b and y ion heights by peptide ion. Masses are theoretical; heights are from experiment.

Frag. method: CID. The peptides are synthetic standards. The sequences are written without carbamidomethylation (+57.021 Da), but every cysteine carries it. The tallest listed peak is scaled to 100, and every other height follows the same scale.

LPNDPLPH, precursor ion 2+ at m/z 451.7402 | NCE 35
156.077	5	y1
211.144	5	b2
253.130	21	y2
325.187	1	b3
346.672	1	y6^2
366.214	2	y3
395.198	100	y7^2
440.214	32	b4
463.266	26	y4
537.267	3	b5
578.293	4	y5
650.351	12	b6
692.336	14	y6
747.404	4	b7
789.389	5	y7

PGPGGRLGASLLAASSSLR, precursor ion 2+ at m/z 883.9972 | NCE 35
288.203	1	y2
309.156	1	b4
366.177	3	b5
375.235	3	y3
382.214	2	b9^2
425.730	2	b10^2
462.267	3	y4
482.272	2	b11^2
502.790	2	y10^2
522.278	9	b6
538.814	2	b12^2
549.299	3	y5
566.820	2	y12^2
574.333	8	b13^2
609.851	3	b14^2
620.336	6	y6
623.362	2	y13^2
635.362	5	b7
653.367	9	b15^2
691.373	30	y7
692.384	12	b8
696.883	5	b16^2
701.412	3	y14^2
729.923	4	y15^2
740.399	3	b17^2
758.434	7	y16^2
763.421	7	b9
796.941	4	b18^2
804.457	8	y8
806.960	12	y17^2
835.471	11	y18^2
850.453	3	b10
917.541	6	y9
963.537	6	b11
1004.573	7	y10
1075.611	48	y11
1076.621	100	b12
1132.632	19	y12
1147.658	9	b13
1218.695	8	b14
1245.716	21	y13
1305.727	2	b15
1392.759	2	b16
1479.791	2	b17
1592.875	10	b18

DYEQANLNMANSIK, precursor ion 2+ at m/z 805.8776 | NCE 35
260.197	6	y2
279.098	6	b2
347.229	4	y3
408.140	13	b3
461.272	23	y4
502.763	3	y9^2
532.309	23	y5
536.199	17	b4
538.282	7	y10^2
602.311	11	y11^2
607.236	32	b5
663.349	23	y6
666.832	13	y12^2
721.279	21	b6
748.364	6	y13^2
777.392	100	y7
834.363	31	b7
890.476	27	y8
948.406	7	b8
1004.519	66	y9
1075.556	39	y10
1079.446	11	b9
1150.483	14	b10
1203.615	17	y11
1264.526	14	b11
1332.658	4	y12
1351.558	1	b12
1464.642	14	b13

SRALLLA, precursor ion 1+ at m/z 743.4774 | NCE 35
244.140	10	b2
315.178	7	b3
316.223	2	y3
428.262	11	b4
500.344	1	y5
541.346	36	b5
654.430	100	b6
656.445	8	y6

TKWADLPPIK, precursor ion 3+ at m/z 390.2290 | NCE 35
130.602	4	y2^2
147.113	3	y1
227.655	53	y4^2
230.150	5	b2
244.137	1	b4^2
260.197	1	y2
284.197	41	y5^2
301.650	16	b5^2
341.710	4	y6^2
357.250	35	y3
358.192	77	b6^2
406.719	9	b7^2
416.229	1	b3
454.302	100	y4
455.245	28	b8^2
470.269	8	y8^2
487.266	4	b4
511.787	2	b9^2
534.316	7	y9^2
567.386	7	y5
602.293	20	b5
682.413	2	y6
715.377	19	b6

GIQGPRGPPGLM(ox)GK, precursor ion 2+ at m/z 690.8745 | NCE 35
351.170	20	y3
541.792	40	y11^2
605.822	60	y12^2
609.347	40	b6
617.822	40	b13^2
666.368	40	b7
715.381	20	y7
772.402	20	y8
917.495	20	b10
1030.579	100	b11
1082.578	20	y11
1177.615	40	b12

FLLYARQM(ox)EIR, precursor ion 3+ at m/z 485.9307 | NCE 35
261.160	11	b2
374.244	3	b3
460.243	7	y7^2
541.774	23	y8^2
598.316	100	y9^2
654.858	4	y10^2

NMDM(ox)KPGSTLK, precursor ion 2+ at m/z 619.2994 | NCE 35
246.091	10	b2
260.197	2	y2
361.118	11	b3
439.244	22	y8^2
448.277	2	y4
489.705	2	b9^2
496.758	21	y9^2
505.298	4	y5
508.153	9	b4
546.247	3	b10^2
562.278	20	y10^2
602.351	100	y6
636.248	3	b5
730.446	14	y7
733.301	1	b6
877.354	25	b8
978.402	4	b9
992.508	24	y9
1091.486	8	b10

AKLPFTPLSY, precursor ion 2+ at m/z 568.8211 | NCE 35
182.081	13	y1
200.139	36	b2
269.113	23	y2
313.223	23	b3
382.197	2	y3
410.276	4	b4
478.284	11	b9^2
479.250	89	y4
557.345	30	b5
580.298	28	y5
658.392	73	b6
727.366	5	y6
824.419	61	y7
868.529	33	b8
937.503	100	y8
955.561	36	b9